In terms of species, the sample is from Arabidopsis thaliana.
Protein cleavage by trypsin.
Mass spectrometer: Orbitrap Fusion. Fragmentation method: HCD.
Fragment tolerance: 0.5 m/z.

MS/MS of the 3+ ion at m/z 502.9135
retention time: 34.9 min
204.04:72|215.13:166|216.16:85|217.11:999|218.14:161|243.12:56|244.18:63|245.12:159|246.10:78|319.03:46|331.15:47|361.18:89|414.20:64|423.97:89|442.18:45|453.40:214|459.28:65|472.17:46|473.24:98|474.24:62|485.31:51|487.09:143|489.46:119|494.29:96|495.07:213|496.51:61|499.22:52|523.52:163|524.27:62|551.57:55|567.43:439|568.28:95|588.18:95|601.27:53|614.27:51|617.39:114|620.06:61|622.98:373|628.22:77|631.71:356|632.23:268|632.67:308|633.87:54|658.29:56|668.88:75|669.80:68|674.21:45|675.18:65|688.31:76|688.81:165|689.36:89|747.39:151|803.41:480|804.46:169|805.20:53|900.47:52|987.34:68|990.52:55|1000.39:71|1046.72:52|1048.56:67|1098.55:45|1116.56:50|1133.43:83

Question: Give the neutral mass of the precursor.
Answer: 1505.719 Da = 3 × (m/z − 1.00728).

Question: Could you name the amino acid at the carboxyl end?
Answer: Lysine [K].

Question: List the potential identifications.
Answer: MIESGWGEKENVK
ID confidence: 99%
Not ruled out: none close

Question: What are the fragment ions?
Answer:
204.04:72 none|215.13:166 none|216.16:85 none|217.11:999 a2+|218.14:161 none|243.12:56 none|244.18:63 none|245.12:159 b2+|246.10:78 none|319.03:46 none|331.15:47 none|361.18:89 none|414.20:64 none|423.97:89 none|442.18:45 none|453.40:214 none|459.28:65 none|472.17:46 none|473.24:98 none|474.24:62 none|485.31:51 none|487.09:143 none|489.46:119 y4+|494.29:96 none|495.07:213 y8++|496.51:61 none|499.22:52 none|523.52:163 y9++|524.27:62 none|551.57:55 none|567.43:439 y10++|568.28:95 none|588.18:95 none|601.27:53 none|614.27:51 none|617.39:114 y5+|620.06:61 none|622.98:373 none|628.22:77 none|631.71:356 none|632.23:268 y11++|632.67:308 none|633.87:54 none|658.29:56 none|668.88:75 none|669.80:68 none|674.21:45 none|675.18:65 none|688.31:76 none|688.81:165 y12++|689.36:89 none|747.39:151 none|803.41:480 y7+|804.46:169 y7+ 13C|805.20:53 none|900.47:52 none|987.34:68 none|990.52:55 none|1000.39:71 none|1046.72:52 y9+|1048.56:67 none|1098.55:45 none|1116.56:50 none|1133.43:83 y10+

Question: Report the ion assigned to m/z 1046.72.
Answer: Peak at m/z 1046.72, assigned y9+: the last 9 residues (GWGEKENVK), charge 1+.

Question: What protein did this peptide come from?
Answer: Protein arginine N-methyltransferase 2 (At5g65860, Q2V2U9), residues 214 to 226 (shared; other genes: 3).

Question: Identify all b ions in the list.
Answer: b2.